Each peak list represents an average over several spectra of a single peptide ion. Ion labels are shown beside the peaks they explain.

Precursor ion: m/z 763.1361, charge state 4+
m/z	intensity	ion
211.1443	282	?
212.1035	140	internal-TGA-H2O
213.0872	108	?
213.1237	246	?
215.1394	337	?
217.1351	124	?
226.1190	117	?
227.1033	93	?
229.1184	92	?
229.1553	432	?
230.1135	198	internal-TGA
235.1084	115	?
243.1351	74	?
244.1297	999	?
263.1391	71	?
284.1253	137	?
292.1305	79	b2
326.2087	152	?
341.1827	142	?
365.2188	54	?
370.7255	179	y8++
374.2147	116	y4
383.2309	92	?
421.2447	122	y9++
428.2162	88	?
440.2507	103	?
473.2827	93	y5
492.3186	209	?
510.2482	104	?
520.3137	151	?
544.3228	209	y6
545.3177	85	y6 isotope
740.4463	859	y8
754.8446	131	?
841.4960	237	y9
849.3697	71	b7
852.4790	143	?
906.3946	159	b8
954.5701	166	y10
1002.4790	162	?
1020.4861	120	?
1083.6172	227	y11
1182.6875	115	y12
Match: YQNTNVEGIYAVGDNTGAVELTPVAVAAGR
How sure: 90%
Molecular formula: C132H209N37O46; Calculated mass: 3048.5152 Da; Matched intensity: 38%; Bond coverage: 11 of 29; Residues the ladder does not order: Y1-Q2, N3-E7, I9-A18, P23-V24, A27-R30

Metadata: The sample was sourced from Escherichia coli. MS/MS fragmentation: HCD.